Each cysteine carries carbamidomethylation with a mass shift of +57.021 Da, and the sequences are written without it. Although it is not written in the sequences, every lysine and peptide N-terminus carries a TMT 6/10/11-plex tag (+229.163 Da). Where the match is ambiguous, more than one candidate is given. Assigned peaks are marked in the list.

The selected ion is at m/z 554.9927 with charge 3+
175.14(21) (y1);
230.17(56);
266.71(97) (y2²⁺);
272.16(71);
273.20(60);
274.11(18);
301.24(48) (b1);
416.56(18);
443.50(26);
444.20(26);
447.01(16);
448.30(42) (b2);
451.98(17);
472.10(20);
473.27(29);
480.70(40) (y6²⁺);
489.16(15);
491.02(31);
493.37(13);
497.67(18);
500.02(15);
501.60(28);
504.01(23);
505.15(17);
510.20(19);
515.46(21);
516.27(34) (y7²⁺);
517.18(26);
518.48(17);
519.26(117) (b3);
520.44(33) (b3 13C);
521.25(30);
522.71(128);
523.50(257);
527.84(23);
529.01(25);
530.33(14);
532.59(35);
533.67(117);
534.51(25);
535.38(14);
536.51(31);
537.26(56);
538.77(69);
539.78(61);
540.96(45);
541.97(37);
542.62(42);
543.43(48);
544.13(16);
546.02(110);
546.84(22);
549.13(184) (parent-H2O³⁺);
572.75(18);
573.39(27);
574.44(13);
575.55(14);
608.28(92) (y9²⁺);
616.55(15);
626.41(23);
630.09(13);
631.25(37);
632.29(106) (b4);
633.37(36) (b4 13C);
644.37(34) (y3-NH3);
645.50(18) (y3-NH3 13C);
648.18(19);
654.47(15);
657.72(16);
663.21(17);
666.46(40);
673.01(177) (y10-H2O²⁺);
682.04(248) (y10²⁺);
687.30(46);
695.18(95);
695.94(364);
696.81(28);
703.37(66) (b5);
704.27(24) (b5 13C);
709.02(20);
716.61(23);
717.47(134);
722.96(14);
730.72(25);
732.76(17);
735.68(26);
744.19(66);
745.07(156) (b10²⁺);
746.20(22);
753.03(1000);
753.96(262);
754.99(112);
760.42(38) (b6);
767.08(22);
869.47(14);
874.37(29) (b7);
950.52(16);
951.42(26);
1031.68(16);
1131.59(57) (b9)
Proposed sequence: AFALAGNQEKR 99%
Molecular formula: C68[13C]8H125N19[15N]2O20; Calculated mass: 1661.9619 Da; Precursor mass error: -3.4 ppm; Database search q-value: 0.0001; Neutral mass: 1661.956 Da; Order taken from the database: Q8-E9

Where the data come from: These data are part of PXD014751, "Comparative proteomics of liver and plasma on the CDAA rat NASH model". The sample derives from Rattus norvegicus. The digesting enzyme was trypsin. Setup: Orbitrap Fusion Lumos, CID. The fragment scans are low resolution (about ±0.5 m/z).